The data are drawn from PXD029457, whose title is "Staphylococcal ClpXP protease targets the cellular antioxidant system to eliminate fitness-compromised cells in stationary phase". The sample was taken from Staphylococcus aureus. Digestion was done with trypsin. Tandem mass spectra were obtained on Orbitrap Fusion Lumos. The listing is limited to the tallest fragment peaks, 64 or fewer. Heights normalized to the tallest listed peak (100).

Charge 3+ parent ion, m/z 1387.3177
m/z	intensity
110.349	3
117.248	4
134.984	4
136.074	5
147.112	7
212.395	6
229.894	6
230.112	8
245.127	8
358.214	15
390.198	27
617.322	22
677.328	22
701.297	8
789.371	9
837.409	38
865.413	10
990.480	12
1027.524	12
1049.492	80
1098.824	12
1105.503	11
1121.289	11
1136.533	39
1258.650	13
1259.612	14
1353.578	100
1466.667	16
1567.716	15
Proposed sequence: IALDGANGSTSSLAPFLFGDLEADTETIGC(+57.02)SPDGYNINEK, probability 90%
Mods: carbamidomethylation on C30
Molecular formula: C179H275N45O67S
Precursor mass error: +2.3 ppm
Matched intensity: 76%
Residues whose order the peaks leave open: I1-A14, P15-E26, G29-C30, P32-D33, G34-Y35, N36-I37, N38-E39
Matched peaks:
y12+	1353.578
y9+	1049.492
y10+	1136.533
y7+	837.409
y3+	390.198
internal PFLFGD	677.328
y5+	617.322
y13+	1466.667
internal PFL	358.214
y14+	1567.716
b14+	1258.650
internal PF	245.127
y1+	147.112
immonium Y	136.074